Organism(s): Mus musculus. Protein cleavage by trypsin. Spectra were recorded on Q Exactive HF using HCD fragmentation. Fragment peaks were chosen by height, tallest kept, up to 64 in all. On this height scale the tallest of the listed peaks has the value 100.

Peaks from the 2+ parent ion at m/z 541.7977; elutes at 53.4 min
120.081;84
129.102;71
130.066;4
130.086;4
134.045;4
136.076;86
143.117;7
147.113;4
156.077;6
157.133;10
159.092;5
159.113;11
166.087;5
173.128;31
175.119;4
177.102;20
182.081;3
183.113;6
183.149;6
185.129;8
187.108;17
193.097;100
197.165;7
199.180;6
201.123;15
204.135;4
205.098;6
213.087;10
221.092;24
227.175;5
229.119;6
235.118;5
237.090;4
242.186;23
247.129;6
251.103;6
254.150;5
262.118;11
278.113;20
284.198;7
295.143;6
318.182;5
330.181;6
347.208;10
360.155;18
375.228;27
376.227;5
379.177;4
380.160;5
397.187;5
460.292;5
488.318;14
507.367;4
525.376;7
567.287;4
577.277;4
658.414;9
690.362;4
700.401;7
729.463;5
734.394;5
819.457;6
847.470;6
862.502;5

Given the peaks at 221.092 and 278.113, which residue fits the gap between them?
A difference of 57.021 is observed; it matches glycine (G), residue mass 57.021.

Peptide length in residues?
Residues: 10.

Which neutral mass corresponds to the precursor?
Take the m/z, subtract 1.00728, multiply what remains by 2, and you get 1081.581 Da.

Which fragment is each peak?
134.05: y1, 247.13: y2, 375.23: y3, 658.41: y6, 862.50: y8, 221.09: b2, 278.11: b3, 229.12: y2-H2O, 577.28: b6-H2O, 690.36: b7-H2O, 193.10: a2, 177.10: GF-CO internal, 199.18: LI-CO internal, 205.10: GF internal, 227.18: LI internal, 242.19: IK internal, 262.12: GFG internal, 284.20: GLI internal, 318.18: FGL internal, 120.08: imm. F, 136.08: imm. Y

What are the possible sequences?
GYGFGLIKLD - confident

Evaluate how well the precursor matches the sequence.
The theoretical m/z is 541.7977, which gives an error of 0.0 ppm.

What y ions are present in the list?
y1, y2, y3, y6 and y8.

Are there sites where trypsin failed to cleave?
1, after K8.